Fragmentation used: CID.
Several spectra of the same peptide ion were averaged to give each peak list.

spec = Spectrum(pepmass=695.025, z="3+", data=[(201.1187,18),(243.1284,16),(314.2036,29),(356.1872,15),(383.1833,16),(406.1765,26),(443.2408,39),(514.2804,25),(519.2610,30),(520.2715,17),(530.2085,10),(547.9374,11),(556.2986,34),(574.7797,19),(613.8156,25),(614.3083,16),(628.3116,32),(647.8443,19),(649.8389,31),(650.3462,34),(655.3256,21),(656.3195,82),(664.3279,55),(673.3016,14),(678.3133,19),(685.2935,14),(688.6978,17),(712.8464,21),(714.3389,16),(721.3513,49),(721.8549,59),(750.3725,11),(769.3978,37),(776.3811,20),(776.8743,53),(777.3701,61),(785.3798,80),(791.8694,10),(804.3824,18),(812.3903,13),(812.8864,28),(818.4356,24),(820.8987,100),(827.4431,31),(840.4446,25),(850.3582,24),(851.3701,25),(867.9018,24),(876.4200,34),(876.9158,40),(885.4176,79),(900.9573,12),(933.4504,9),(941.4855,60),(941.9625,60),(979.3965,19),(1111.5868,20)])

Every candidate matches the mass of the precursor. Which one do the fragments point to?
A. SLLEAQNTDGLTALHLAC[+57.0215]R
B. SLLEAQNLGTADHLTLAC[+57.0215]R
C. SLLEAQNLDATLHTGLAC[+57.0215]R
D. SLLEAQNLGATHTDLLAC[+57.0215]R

The answer is A, SLLEAQNTDGLTALHLAC[+57.0215]R. Matching b and y ions: 19 for A, 12 for B, 12 for C and 12 for D.

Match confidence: 0.99
Labelled peaks:
406.18 → y3
519.26 → y4
656.32 → y5
769.40 → y6
840.44 → y7
941.49 → y8
1111.59 → y10
556.30 → y10 2+
613.82 → y11 2+
664.33 → y12 2+
721.35 → y13 2+
785.38 → y14 2+
820.90 → y15 2+
885.42 → y16 2+
941.96 → y17 2+
628.31 → y17 3+
201.12 → b2
314.20 → b3
443.24 → b4
514.28 → b5
655.33 → y12-H2O 2+
712.85 → y13-NH3 2+
776.38 → y14-H2O 2+
776.87 → y14-NH3 2+
812.39 → y15-NH3 2+
876.42 → y16-H2O 2+
876.92 → y16-NH3 2+
933.45 → y17-NH3 2+
243.13 → int LE
520.27 → y4 13C
614.31 → y11 2+ 13C
721.85 → y13 2+ 13C
777.37 → y14-NH3 2+ 13C